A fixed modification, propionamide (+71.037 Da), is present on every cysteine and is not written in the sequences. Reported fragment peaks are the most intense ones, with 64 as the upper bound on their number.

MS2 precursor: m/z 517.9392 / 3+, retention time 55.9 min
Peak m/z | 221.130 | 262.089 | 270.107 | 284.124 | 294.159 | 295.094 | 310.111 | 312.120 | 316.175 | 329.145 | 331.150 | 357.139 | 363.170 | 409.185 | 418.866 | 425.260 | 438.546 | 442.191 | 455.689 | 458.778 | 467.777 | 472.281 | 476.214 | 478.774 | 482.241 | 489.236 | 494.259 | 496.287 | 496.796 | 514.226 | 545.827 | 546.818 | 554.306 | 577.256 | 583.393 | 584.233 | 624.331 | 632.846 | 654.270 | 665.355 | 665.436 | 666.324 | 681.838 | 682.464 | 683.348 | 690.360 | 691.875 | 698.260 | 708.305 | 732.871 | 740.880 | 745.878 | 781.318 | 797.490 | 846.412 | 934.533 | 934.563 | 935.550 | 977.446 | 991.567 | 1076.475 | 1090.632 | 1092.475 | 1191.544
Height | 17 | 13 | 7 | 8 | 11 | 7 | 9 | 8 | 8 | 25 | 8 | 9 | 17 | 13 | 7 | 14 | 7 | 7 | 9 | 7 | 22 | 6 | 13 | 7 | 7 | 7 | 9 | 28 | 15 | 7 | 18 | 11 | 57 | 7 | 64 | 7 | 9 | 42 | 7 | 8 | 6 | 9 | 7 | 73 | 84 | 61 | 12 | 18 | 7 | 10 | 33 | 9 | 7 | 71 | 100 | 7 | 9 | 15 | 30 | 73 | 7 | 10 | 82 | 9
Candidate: ATDCVGHDVVT(-h2o)LLR (0.85); alternatively another sequence or form (0.15)
Modified residues: dehydration on T11
Matched intensity: 43%
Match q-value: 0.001
From protein: Hexokinase-1 (HK1, P19367)
Precursor neutral mass: 1550.796 Da
Order taken from the database: V10-R14
What each peak is: b3-H2O at 270.107; int VGH at 294.159; int VGHD at 409.185; y8-H2O^2 at 458.778; y8^2 at 467.777; y13^3 at 494.259; y9^2 at 496.287; y10^2 at 545.827; y5 at 583.393; y11-NH3^2 at 624.331; y11^2 at 632.846; y6-NH3 at 665.436; y12-NH3^2 at 681.838; y6 at 682.464; y12^2 at 690.360; y13^2 at 740.880; y7 at 797.490; y9 at 991.567; y10 at 1090.632

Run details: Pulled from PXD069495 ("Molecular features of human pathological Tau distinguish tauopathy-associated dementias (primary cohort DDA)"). The sample was prepared from Homo sapiens. Sample conditions: material: cerebral cortex; clinical group: Alzheimer disease; extract: sarkosyl-insoluble fraction. The protease here was trypsin. MS used: timsTOF Pro.